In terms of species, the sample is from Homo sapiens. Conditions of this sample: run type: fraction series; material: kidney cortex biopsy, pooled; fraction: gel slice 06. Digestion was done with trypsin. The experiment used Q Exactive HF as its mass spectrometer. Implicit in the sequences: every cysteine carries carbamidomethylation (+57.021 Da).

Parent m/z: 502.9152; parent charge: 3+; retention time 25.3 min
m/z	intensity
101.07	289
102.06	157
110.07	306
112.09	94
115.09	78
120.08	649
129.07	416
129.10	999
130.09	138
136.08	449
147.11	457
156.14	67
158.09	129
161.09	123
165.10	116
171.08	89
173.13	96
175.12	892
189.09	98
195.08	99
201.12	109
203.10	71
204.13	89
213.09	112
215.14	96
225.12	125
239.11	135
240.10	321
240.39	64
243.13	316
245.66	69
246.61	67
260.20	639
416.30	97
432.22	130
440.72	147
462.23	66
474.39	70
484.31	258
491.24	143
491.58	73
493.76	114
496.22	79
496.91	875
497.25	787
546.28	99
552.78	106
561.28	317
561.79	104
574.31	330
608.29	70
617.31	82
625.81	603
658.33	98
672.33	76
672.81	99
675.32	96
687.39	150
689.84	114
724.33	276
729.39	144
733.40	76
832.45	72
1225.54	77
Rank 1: QQEQLRYEQER [0.99]
Modified residues: none | Chemical formula: C62H99N21O23 | Calculated monoisotopic mass: 1505.7223 Da | Precursor mass error: +1.0 ppm | Matched intensity: 43% | Bonds covered: 8 of 10 | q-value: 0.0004 | Taxon: Homo sapiens | Stretches of unproven order: Y7-E8, Q9-E10
Peak assignments:
175.12 y1
432.22 y3
724.33 y5
440.72 y6++
497.25 y7++
561.28 y8++
625.81 y9++
689.84 y10++
158.09 y1-NH3
552.78 y8-NH3++
617.31 y9-NH3++
239.11 b2-H2O
240.10 b2-NH3
496.22 b4-H2O
101.07 a1
496.91 prec-H2O+++
102.06 imm E
112.09 imm R-NH3
136.08 imm Y